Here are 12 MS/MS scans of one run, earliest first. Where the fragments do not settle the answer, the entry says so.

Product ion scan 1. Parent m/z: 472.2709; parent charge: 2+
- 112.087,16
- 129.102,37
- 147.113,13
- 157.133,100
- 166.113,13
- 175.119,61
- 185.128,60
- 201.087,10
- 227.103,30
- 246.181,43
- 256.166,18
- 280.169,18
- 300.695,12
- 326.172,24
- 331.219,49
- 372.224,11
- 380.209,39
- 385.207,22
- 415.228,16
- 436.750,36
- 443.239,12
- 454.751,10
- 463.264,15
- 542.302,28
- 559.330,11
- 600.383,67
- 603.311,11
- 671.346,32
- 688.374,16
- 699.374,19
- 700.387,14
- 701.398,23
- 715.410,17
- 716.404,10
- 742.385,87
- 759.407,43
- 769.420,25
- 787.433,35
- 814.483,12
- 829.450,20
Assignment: ALAEVERR
Confidence: 99%
Next best: -
Mods: none
Protein match: Glycosyl hydrolase family 98 putative carbohydrate binding module (Amuc_1438, B2UKY7)
Neutral mass: 942.527 Da
Residues whose order the peaks leave open: V5-E6
Fragment annotation: y1 at 175.119, y2 at 331.219, y4 at 559.330, y4(2+) at 280.169, y5 at 688.374, y6 at 759.407, y6(2+) at 380.209, y7(2+) at 436.750, b2 at 185.128, b3 at 256.166, b4 at 385.207, b7 at 769.420, y3-NH3 at 443.239, y4-NH3 at 542.302, y5-NH3 at 671.346, y6-NH3 at 742.385, a2 at 157.133, precursor-H2O(2+) at 463.264, int AE at 201.087, imm(R-NH3) at 112.087

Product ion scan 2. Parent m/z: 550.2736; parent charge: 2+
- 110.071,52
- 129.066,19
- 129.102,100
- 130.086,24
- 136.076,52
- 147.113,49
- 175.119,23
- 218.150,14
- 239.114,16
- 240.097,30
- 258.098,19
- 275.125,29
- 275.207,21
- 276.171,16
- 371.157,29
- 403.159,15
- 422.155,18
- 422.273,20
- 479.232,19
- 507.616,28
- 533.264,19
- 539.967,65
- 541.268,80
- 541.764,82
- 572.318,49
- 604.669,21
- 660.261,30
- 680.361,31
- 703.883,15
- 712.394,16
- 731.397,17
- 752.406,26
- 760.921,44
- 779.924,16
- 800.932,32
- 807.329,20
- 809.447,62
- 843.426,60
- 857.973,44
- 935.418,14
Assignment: QQYEEFKK
Confidence: 99%
Next best: -
Mods: none
Protein match: Uncharacterized protein (Amuc_1034, B2UQX5)
Neutral mass: 1098.533 Da
Residues whose order the peaks leave open: none
Fragment annotation: y1 at 147.113, y2 at 275.207, y3 at 422.273, y5 at 680.361, y6 at 843.426, y1-H2O at 129.102, y1-NH3 at 130.086, b2-H2O at 239.114, b2-NH3 at 240.097, b3-NH3 at 403.159, b5-H2O at 660.261, b6-H2O at 807.329, b7-H2O at 935.418, precursor-H2O(2+) at 541.268, precursor-NH3(2+) at 541.764, int FK at 276.171, int YEE at 422.155, imm(Y) at 136.076

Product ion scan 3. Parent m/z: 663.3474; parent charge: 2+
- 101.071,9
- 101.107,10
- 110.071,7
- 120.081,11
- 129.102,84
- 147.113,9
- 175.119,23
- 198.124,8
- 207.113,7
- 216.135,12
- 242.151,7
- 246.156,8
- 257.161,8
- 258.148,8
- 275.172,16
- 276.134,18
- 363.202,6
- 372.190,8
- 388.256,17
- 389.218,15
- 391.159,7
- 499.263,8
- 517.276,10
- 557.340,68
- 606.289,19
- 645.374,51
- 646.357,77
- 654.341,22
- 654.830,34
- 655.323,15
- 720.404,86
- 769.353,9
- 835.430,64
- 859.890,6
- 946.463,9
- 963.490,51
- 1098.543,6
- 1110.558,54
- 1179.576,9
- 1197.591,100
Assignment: KSFQDYPTIAR
Confidence: 99%
Next best: -
Mods: none
Protein match: DUF4340 domain-containing protein (Amuc_0006, B2UL64)
Neutral mass: 1324.680 Da
Residues whose order the peaks leave open: P7-I9
Fragment annotation: y1 at 175.119, y2 at 246.156, y5 at 557.340, y6 at 720.404, y7 at 835.430, y8 at 963.490, y9 at 1110.558, y10 at 1197.591, b2 at 216.135, b3 at 363.202, b5 at 606.289, b6 at 769.353, y8-NH3 at 946.463, y10-H2O at 1179.576, b2-H2O at 198.124, a1 at 101.107, precursor-H2O(2+) at 654.341, precursor-NH3(2+) at 654.830, int FQ at 276.134, int FQD at 391.159, imm(Q) at 101.071, imm(F) at 120.081

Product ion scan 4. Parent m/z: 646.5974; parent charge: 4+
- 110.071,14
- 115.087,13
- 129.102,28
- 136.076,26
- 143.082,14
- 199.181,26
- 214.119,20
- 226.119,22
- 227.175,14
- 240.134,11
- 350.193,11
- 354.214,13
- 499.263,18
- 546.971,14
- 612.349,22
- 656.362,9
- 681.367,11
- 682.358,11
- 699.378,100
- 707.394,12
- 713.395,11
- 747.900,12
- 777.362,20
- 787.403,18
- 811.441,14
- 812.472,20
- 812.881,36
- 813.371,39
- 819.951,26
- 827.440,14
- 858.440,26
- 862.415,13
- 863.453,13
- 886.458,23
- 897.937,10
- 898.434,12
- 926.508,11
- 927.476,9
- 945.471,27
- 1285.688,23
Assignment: ILEKGDMASPQKPVYNISLNHTK
Confidence: 75%
Next best: ILEKGDMASPQKPVYNLSLNHTK 20%
Mass alone cannot separate the I and L versions.
Neutral mass: 2582.360 Da
Fragment annotation, taking the likeliest candidate: y4 at 499.263, y5 at 612.349, y6 at 699.378, y6(2+) at 350.193, y8 at 926.508, y11 at 1285.688, y12(2+) at 707.394, y14(2+) at 819.951, y14(3+) at 546.971, b2 at 227.175, b6 at 656.362, b7 at 787.403, b8 at 858.440, b9 at 945.471, b14(2+) at 747.900, b16(2+) at 886.458, y1-H2O at 129.102, y6-H2O at 681.367, y6-NH3 at 682.358, y14-NH3(2+) at 811.441, a2 at 199.181, int PQ at 226.119, int PQK at 354.214, int PQKPVY at 713.395, imm(H) at 110.071, imm(Y) at 136.076

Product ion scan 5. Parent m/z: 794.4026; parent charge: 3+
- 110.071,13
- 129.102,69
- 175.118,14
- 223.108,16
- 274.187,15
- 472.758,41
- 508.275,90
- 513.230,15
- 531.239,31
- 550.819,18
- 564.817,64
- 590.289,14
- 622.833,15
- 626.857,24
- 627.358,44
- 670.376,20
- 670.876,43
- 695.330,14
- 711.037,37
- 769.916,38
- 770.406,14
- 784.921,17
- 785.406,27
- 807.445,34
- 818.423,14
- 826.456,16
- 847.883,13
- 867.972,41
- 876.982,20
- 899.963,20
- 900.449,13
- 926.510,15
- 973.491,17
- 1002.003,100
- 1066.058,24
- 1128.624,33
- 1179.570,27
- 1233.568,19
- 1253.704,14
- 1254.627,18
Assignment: SYKGFYSVRQEQFLTDKER
Confidence: 90%
Next best: -
Mods: none
Protein match: Methionine--tRNA ligase (Amuc_2103, B2UPN4)
Neutral mass: 2380.186 Da
Residues whose order the peaks leave open: S1-Y2, S7-E18
Fragment annotation: y1 at 175.118, y13(2+) at 818.423, y14(2+) at 899.963, y15(2+) at 973.491, y16(2+) at 1002.003, y17(2+) at 1066.058, y17(3+) at 711.037, a2 at 223.108

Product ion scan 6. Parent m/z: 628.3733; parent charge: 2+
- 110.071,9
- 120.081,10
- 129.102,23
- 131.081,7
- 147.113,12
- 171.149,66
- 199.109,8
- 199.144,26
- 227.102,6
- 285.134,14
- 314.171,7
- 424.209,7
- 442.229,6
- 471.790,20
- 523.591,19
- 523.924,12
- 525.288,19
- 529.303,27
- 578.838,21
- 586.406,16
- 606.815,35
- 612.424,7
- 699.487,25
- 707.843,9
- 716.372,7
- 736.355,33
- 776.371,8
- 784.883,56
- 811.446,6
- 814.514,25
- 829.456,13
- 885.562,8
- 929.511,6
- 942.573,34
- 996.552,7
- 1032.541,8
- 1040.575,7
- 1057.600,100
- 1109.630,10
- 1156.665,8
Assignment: VVDGADIGRLLK
Confidence: 99%
Next best: -
Mods: none
Protein match: Dihydrolipoamide acetyltransferase component of pyruvate dehydrogenase complex (Amuc_0885, B2UQI3)
Neutral mass: 1254.732 Da
Residues whose order the peaks leave open: G4-A5, G8-L10
Fragment annotation: y1 at 147.113, y5 at 586.406, y6 at 699.487, y7 at 814.514, y9 at 942.573, y9(2+) at 471.790, y10 at 1057.600, y10(2+) at 529.303, y11 at 1156.665, y11(2+) at 578.838, b2 at 199.144, b3 at 314.171, b5 at 442.229, b10 at 996.552, b11 at 1109.630, y1-H2O at 129.102, y10-NH3 at 1040.575, a2 at 171.149

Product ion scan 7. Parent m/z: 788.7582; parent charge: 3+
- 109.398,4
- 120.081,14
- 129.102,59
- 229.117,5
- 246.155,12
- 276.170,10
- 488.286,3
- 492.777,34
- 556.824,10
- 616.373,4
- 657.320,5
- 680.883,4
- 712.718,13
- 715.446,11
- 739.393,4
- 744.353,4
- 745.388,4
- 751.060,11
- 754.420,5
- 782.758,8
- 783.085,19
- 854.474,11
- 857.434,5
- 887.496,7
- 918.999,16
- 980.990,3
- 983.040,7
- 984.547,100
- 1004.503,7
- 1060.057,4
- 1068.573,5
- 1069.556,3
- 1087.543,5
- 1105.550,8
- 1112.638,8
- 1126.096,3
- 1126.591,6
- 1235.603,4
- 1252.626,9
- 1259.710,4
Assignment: IDGNKESLFTFKPGDVKLEAR
Confidence: 99%
Next best: -
Mods: none
Protein match: Cell division protein FtsA (Amuc_1101, B2UR42)
Neutral mass: 2363.253 Da
Residues whose order the peaks leave open: G3-N4, G14-D15, L18-E19, A20-R21
Fragment annotation: y2 at 246.155, y4 at 488.286, y5 at 616.373, y6 at 715.446, y8 at 887.496, y9 at 984.547, y9(2+) at 492.777, y10 at 1112.638, y10(2+) at 556.824, y11 at 1259.710, y12(2+) at 680.883, y13(2+) at 754.420, y15(2+) at 854.474, y16(2+) at 918.999, y17(2+) at 983.040, y19(2+) at 1068.573, y19(3+) at 712.718, y20(2+) at 1126.096, y20(3+) at 751.060, b2 at 229.117, b6 at 657.320, b7 at 744.353, b8 at 857.434, b9 at 1004.503, b10 at 1105.550, b11 at 1252.626, b13(2+) at 739.393, b19(2+) at 1060.057, b10-H2O at 1087.543, b11-NH3 at 1235.603, precursor-H2O(3+) at 782.758, precursor-NH3(3+) at 783.085, int FK at 276.170, imm(F) at 120.081, y20(2+) 13C at 1126.591

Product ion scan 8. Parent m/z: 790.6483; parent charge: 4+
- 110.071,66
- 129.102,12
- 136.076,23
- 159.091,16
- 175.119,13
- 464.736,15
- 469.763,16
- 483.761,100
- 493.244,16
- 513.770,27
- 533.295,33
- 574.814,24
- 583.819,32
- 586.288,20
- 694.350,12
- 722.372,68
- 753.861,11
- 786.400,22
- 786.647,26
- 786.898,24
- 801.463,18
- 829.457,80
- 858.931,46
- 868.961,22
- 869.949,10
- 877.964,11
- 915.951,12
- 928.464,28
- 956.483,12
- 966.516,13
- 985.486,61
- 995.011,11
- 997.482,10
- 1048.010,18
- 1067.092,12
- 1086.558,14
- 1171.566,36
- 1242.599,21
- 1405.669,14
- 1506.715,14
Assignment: LRFESPVHVTYNPLTYAWGPHEQYVR
Confidence: 99%
Next best: -
Mods: none
Protein match: Uracil-DNA glycosylase superfamily (Amuc_0211, B2UMA6)
Neutral mass: 3158.564 Da
Residues whose order the peaks leave open: L1-V7, P13-L14, P20-H21, E22-V25
Fragment annotation: y1 at 175.119, y5 at 694.350, y7 at 928.464, y7(2+) at 464.736, y8 at 985.486, y8(2+) at 493.244, y9 at 1171.566, y9(2+) at 586.288, y10 at 1242.599, y11 at 1405.669, y12 at 1506.715, y12(2+) at 753.861, y14(2+) at 858.931, y15(2+) at 915.951, y16(2+) at 997.482, y17(2+) at 1048.010, b7 at 829.457, b8 at 966.516, b8(2+) at 483.761, b9(2+) at 533.295, b10(2+) at 583.819, b12(2+) at 722.372, b15(2+) at 877.964, b17(2+) at 995.011, b10-H2O(2+) at 574.814, b15-H2O(2+) at 868.961, a7 at 801.463, precursor-NH3(4+) at 786.400, imm(H) at 110.071, imm(Y) at 136.076, imm(W) at 159.091, precursor-NH3(4+) 13C at 786.647, precursor-NH3(4+) 13C2 at 786.898

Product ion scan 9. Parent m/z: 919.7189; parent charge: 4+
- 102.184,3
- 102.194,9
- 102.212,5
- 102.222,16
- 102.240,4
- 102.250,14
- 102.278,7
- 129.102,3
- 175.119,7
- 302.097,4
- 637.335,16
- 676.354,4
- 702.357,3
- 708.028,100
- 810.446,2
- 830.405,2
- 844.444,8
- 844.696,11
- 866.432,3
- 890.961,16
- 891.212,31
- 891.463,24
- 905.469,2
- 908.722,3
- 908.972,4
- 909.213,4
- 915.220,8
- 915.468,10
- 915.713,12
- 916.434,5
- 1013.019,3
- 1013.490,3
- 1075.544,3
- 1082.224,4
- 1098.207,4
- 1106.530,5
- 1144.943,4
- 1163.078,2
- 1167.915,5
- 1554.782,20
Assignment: DGELPVRPEVFLSDPDSVRTDRDNGVYVYPLR
Confidence: 60%
Next best: -
Neutral mass: 3674.846 Da
Fragment annotation: y1 at 175.119, y6 at 810.446, y11(2+) at 676.354, y16(3+) at 637.335, y17(2+) at 1013.019, y18(3+) at 708.028, y29(4+) at 844.444, y31(4+) at 890.961, b3 at 302.097, b14 at 1554.782, b21(2+) at 1163.078, b31(3+) at 1167.915, b10-NH3 at 1075.544, precursor-H2O(4+) at 915.220, precursor-NH3(4+) at 915.468, y29(4+) 13C at 844.696, y31(4+) 13C at 891.212, y31(4+) 13C2 at 891.463, precursor-NH3(4+) 13C at 915.713

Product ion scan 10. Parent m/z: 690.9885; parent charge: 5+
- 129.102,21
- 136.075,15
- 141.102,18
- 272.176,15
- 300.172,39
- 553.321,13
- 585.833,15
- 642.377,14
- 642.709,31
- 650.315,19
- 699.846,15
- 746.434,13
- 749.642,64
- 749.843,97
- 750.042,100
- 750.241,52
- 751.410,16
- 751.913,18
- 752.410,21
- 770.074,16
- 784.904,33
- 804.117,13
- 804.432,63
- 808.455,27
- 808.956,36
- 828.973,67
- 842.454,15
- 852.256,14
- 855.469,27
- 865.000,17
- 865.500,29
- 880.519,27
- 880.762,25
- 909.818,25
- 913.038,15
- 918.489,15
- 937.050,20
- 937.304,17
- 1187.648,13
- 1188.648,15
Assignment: SLTHLHHALDACVLGLIPYIIPAHHNGLLRR
Confidence: 60%
Next best: -
Neutral mass: 3449.906 Da
Fragment annotation: y7 at 865.500, y10(2+) at 585.833, y11(2+) at 642.377, y14(2+) at 828.973, b12(2+) at 650.315, b13(2+) at 699.846, b15(2+) at 784.904, imm(Y) at 136.075

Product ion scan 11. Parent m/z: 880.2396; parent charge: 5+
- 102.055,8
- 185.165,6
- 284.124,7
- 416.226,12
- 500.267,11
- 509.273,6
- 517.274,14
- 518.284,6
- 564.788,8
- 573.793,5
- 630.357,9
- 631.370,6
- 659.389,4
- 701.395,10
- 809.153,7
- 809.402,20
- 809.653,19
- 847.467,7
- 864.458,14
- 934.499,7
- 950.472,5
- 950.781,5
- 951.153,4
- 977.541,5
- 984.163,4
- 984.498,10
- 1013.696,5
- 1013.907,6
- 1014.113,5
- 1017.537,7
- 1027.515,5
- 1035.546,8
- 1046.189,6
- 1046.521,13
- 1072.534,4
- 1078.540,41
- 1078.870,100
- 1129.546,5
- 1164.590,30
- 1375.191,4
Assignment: LLRFESTSTEPGETTSFEEYLTRMKEGQTAIYALTGPSR
Confidence: 90%
Next best: -
Mods: none
Protein match: Chaperone protein HtpG (htpG, B2UP42)
Neutral mass: 4396.162 Da
Residues whose order the peaks leave open: L1-E5, S6-T7, G12-E13, T15-A30, G36-R39
Fragment annotation: y4 at 416.226, y5 at 517.274, y6 at 630.357, y7 at 701.395, y8 at 864.458, y9 at 977.541, y25(3+) at 950.472, y26(3+) at 984.163, y28(3+) at 1046.189, y29(3+) at 1078.540, b5 at 659.389, b7 at 847.467, b8 at 934.499, b9 at 1035.546, b10 at 1164.590, b9-H2O at 1017.537, b9-H2O(2+) at 509.273, b10-H2O(2+) at 573.793, int EPG at 284.124, imm(E) at 102.055, y26(3+) 13C at 984.498, y28(3+) 13C at 1046.521, y29(3+) 13C at 1078.870

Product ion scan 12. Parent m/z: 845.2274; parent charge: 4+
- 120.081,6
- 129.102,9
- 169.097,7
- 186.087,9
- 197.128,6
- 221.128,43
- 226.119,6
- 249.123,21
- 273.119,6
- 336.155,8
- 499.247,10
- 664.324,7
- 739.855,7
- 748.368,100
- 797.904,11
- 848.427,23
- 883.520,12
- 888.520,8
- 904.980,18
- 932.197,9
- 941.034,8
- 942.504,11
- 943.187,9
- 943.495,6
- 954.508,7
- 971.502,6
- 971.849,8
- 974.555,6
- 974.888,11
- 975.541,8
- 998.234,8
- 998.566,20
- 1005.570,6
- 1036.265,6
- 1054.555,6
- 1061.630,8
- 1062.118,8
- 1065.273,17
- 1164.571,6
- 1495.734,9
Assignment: GQSLAQMALAWVLKDPVVTTALIGASRPSQIR
Confidence: 90%
Next best: -
Mods: none
Protein match: Aldo/keto reductase (Amuc_1527, B2ULG1)
Neutral mass: 3376.880 Da
Residues whose order the peaks leave open: G1-Q2, Q6-A10, W11-V12, L13-K14, P16-R32
Fragment annotation: y17(2+) at 883.520, y18(2+) at 941.034, y20(2+) at 1061.630, y27(3+) at 974.555, y28(3+) at 998.234, b2 at 186.087, b3 at 273.119, b10 at 971.502, y27(3+) 13C at 974.888, y28(3+) 13C at 998.566

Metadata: The sample derives from Akkermansia muciniphila ATCC BAA-835. Sample conditions: strain: MucT (ATCC BAA-835); material: cells; medium: basal medium; treatment: vehicle control; time: 12 h. Peptides were produced with trypsin as the protease. Spectra were acquired by HCD fragmentation; the instrument was Orbitrap Exploris 480.